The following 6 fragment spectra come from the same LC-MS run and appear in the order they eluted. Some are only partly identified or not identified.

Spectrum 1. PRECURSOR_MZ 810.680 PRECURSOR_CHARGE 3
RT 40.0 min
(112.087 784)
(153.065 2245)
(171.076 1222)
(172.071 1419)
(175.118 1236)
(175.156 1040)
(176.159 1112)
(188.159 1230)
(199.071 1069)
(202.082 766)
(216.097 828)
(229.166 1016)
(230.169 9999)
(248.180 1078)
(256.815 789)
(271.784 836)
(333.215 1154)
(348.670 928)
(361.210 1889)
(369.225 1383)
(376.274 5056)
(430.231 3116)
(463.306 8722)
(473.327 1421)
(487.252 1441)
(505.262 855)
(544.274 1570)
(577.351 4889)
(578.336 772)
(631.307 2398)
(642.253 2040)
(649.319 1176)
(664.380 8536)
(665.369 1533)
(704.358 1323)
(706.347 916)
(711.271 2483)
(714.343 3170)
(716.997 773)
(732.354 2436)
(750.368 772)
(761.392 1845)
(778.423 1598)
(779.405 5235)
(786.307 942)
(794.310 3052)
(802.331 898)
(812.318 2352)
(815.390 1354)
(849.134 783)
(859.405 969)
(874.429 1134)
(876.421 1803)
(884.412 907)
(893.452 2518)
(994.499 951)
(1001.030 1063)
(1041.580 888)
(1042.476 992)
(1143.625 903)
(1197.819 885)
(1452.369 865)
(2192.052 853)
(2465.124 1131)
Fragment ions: 172.071 (internal-GN), 202.082 (internal-NS), 216.097 (internal-NT), 230.169 (cleaved tag), 333.215 (a1), 361.210 (b1), 376.274 (y1), 430.231 (b2-18), 463.306 (y2), 487.252 (b3-18), 505.262 (b3), 544.274 (b4-18), 577.351 (y3), 631.307 (b5-18), 649.319 (b5), 664.380 (y4), 732.354 (b6-18), 750.368 (b6), 761.392 (y5-17), 778.423 (y5), 876.421 (y6-17), 893.452 (y6), 994.499 (y7)
Proposed peptide: (+229.16)-MSGGSTM(+15.99)S(+79.97)SGGGNTN(+0.98)NSNSK(+229.16)
Match probability: 55%
Competing matches: (+229.16)-MSGGSTM(+15.99)S(+79.97)SGGGNTNN(+0.98)SNSK(+229.16) (20%); (+229.16)-MSGGSTM(+15.99)S(+79.97)SGGGNTNNSN(+0.98)SK(+229.16) (15%)

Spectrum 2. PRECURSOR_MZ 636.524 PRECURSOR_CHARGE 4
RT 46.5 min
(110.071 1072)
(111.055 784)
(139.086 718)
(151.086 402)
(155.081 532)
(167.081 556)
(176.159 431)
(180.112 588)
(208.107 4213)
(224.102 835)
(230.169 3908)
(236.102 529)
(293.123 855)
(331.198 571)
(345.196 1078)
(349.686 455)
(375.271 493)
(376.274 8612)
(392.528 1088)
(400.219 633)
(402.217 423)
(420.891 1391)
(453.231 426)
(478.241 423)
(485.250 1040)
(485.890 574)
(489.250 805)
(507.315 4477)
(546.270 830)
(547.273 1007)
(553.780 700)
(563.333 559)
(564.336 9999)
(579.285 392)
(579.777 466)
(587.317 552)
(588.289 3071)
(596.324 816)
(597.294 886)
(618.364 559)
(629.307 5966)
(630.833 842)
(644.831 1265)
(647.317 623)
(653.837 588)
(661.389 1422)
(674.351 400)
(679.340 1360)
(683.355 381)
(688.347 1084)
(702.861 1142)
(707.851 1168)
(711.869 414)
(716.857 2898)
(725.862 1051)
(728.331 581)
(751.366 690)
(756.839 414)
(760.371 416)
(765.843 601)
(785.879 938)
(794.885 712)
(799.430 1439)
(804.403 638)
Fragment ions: 110.071 (H immonium), 155.081 (internal-PG), 230.169 (cleaved tag), 331.198 (y4(2+)), 345.196 (b1), 376.274 (y1), 402.217 (b2), 485.250 (b8-98(2+)), 489.250 (b3), 507.315 (y2), 546.270 (b4), 553.780 (b9-98(2+)), 564.336 (y3), 597.294 (b10-98(2+)), 629.307 (b5-18), 647.317 (b5), 653.837 (b11-98(2+)), 661.389 (y4), 725.862 (b13-98(2+)), 765.843 (b13-18(2+))
Proposed peptide: (+229.16)-DGSGTPS(+79.97)RHSLSGS(+79.97)S(+79.97)PGMK(+229.16)
Match probability: 25%
Competing matches: (+229.16)-DGSGTPS(+79.97)RHSLS(+79.97)GSS(+79.97)PGMK(+229.16) (25%); (+229.16)-DGSGT(+79.97)PSRHSLSGS(+79.97)S(+79.97)PGMK(+229.16) (20%); (+229.16)-DGSGT(+79.97)PSRHSLS(+79.97)GSS(+79.97)PGMK(+229.16) (20%)
The fragments leave the site open.

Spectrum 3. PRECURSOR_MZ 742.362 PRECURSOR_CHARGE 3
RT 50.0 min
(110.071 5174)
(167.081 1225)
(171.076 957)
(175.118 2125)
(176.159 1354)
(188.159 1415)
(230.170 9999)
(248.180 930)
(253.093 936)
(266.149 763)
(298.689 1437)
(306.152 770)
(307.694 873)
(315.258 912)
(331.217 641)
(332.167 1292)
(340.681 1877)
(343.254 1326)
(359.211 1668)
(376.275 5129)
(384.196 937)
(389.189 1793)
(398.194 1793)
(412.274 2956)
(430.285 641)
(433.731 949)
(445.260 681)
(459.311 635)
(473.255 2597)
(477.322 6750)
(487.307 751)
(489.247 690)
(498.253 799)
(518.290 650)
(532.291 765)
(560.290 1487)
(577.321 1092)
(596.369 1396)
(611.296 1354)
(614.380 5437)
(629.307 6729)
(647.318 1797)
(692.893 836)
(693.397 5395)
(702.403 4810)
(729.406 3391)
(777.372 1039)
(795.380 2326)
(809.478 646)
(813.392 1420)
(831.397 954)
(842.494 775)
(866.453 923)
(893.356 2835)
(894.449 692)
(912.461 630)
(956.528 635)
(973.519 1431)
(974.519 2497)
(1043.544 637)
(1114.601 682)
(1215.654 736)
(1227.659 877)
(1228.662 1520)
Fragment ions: 110.071 (H immonium), 230.170 (cleaved tag), 253.093 (internal-DH), 298.689 (y3-18(2+)), 307.694 (y3(2+)), 331.217 (a1), 359.211 (b1), 376.275 (y1), 445.260 (a2), 459.311 (y2-18), 473.255 (b2), 477.322 (y2), 532.291 (a3), 560.290 (b3), 596.369 (y3-18), 614.380 (y3), 629.307 (b4-18), 647.318 (b4), 729.406 (y4), 813.392 (b6-98), 842.494 (y5), 893.356 (b6-18), 912.461 (b7-98), 956.528 (y6), 1114.601 (y8), 1215.654 (y9)
Proposed peptide: (+229.16)-ENSSPS(+79.97)VTSANLDHTK(+229.16)
Match probability: 50%
Competing matches: (+229.16)-ENSS(+79.97)PSVTSANLDHTK(+229.16) (30%); (+229.16)-ENSSPSVT(+79.97)SANLDHTK(+229.16) (15%)
The fragments leave the site open.

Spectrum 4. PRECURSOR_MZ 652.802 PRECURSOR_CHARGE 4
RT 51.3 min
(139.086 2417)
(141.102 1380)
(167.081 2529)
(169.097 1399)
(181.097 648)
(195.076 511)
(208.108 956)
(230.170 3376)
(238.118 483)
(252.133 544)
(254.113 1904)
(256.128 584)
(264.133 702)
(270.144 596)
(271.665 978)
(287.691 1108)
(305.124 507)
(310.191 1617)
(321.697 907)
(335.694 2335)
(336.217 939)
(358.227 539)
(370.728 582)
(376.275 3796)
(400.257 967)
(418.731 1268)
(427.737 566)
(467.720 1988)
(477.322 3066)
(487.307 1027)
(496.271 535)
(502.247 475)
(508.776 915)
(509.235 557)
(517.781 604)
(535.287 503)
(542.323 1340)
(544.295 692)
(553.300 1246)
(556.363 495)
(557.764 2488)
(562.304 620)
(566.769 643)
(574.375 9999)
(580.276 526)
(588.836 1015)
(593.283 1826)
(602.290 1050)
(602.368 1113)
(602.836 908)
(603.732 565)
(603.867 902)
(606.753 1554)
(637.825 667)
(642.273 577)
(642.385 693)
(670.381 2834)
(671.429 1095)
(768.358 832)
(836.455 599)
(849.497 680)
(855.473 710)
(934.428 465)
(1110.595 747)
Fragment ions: 141.102 (internal-PA-28), 169.097 (internal-PA), 230.170 (cleaved tag), 238.118 (internal-PAS-18), 252.133 (internal-PTA-18), 256.128 (internal-PAS), 270.144 (internal-PTA), 271.665 (b3-98(2+)), 287.691 (y3(2+)), 335.694 (b4-98(2+)), 336.217 (y4(2+)), 370.728 (y5-98(2+)), 376.275 (y1), 467.720 (b6-98(2+)), 477.322 (y2), 542.323 (b3-98), 556.363 (y3-18), 566.769 (b8-98(2+)), 574.375 (y3), 602.290 (b9-98(2+)), 606.753 (b8-18(2+)), 642.273 (b9-18(2+)), 670.381 (b4-98), 671.429 (y4), 768.358 (b4), 855.473 (y6-98), 934.428 (b6-98), 1110.595 (y9-98)
Proposed peptide: (+229.16)-RSS(+79.97)QPS(+79.97)PTAVPASDS(+79.97)PPTK(+229.16)
Match probability: 55%
Competing matches: (+229.16)-RS(+79.97)SQPS(+79.97)PTAVPASDS(+79.97)PPTK(+229.16) (35%)
The fragments leave the site open.

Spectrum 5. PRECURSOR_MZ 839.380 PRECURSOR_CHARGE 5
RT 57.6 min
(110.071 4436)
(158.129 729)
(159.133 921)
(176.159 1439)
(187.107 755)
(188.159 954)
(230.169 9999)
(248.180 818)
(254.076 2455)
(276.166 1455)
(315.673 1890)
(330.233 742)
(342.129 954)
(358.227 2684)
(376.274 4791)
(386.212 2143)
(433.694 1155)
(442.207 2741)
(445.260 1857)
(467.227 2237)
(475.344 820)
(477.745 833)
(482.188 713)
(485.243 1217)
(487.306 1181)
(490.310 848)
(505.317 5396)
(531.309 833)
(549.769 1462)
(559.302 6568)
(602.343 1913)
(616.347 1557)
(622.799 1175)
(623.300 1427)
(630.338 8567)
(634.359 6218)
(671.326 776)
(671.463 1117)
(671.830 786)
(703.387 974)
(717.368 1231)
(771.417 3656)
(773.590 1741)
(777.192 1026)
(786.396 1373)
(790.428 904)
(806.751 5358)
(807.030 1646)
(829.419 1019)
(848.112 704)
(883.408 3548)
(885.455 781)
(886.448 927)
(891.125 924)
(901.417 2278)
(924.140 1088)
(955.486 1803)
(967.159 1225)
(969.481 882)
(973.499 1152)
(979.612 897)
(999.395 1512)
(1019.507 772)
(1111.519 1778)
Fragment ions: 110.071 (H immonium), 187.107 (internal-VS), 230.169 (cleaved tag), 330.233 (a1), 358.227 (b1), 376.274 (y1), 386.212 (y4(2+)), 445.260 (b2), 485.243 (y6-98(2+)), 487.306 (y2-18), 505.317 (y2), 531.309 (a3), 559.302 (b3), 602.343 (a4), 616.347 (y3-18), 630.338 (b4), 634.359 (y3), 717.368 (b5), 771.417 (y4), 786.396 (b6-98), 829.419 (y10-98(2+)), 886.448 (y5), 901.417 (b7-98), 969.481 (y6-98), 999.395 (b7)
Proposed peptide: (+229.16)-QSNASS(+79.97)DVEVEEK(+229.16)ETS(+79.97)VSK(+229.16)EDT(+79.97)DHEEK(+229.16)
Match probability: 45%
Competing matches: (+229.16)-QSNASS(+79.97)DVEVEEK(+229.16)ET(+79.97)SVSK(+229.16)EDT(+79.97)DHEEK(+229.16) (35%); (+229.16)-QSNASS(+79.97)DVEVEEK(+229.16)ETSVS(+79.97)K(+229.16)EDT(+79.97)DHEEK(+229.16) (10%)
The fragments leave the site open.

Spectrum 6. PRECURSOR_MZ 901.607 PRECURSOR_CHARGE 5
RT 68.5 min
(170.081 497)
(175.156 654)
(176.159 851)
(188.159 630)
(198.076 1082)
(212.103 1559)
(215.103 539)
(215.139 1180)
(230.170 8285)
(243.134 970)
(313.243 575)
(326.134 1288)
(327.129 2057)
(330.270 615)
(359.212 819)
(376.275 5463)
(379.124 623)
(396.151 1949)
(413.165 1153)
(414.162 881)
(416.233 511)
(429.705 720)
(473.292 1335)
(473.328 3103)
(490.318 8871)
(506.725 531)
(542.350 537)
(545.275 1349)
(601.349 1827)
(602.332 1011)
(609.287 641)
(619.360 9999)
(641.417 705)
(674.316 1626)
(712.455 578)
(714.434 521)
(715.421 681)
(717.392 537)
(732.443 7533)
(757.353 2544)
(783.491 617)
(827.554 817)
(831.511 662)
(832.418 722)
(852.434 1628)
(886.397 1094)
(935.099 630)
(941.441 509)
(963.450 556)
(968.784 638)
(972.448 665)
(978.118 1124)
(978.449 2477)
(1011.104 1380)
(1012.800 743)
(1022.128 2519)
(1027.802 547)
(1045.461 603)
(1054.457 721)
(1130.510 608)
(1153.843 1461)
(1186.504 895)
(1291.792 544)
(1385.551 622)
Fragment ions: 212.103 (internal-PN), 215.139 (internal-LE-28), 230.170 (cleaved tag), 243.134 (internal-LE), 327.129 (internal-PND), 359.212 (b1), 376.275 (y1), 414.162 (internal-PNDS), 416.233 (b2), 473.292 (y2-17), 490.318 (y2), 545.275 (b3), 601.349 (y3-18), 602.332 (y3-17), 619.360 (y3), 674.316 (b4), 714.434 (y4-18), 715.421 (y4-17), 717.392 (internal-K(+229.16)TEE), 732.443 (y4), 757.353 (b5-98), 831.511 (y5), 886.397 (b6-98)
Proposed peptide: (+229.16)-EGEET(+79.97)EGS(+79.97)EEDDK(+229.16)ENDK(+229.16)TEEMPNDSVLENK(+229.16) with an M+1 precursor
Match probability: 30%
Competing matches: (+229.16)-EGEET(+79.97)EGSEEDDK(+229.16)ENDK(+229.16)TEEMPNDS(+79.97)VLENK(+229.16) with an M+1 precursor (20%); (+229.16)-EGEETEGS(+79.97)EEDDK(+229.16)ENDK(+229.16)TEEMPNDS(+79.97)VLENK(+229.16) with an M+1 precursor (15%); (+229.16)-EGEET(+79.97)EGSEEDDK(+229.16)ENDK(+229.16)T(+79.97)EEMPNDSVLENK(+229.16) with an M+1 precursor (10%)
The fragments leave the site open.

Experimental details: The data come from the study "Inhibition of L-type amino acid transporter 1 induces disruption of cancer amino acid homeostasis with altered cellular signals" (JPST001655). Source species: Homo sapiens. Sample details: material: biliary tract cancer cells; strain: KKU-055; time: 30 min; extract: Fe(III)-IMAC phosphopeptide enrichment. Proteolysis: trypsin. Measured on Q Exactive.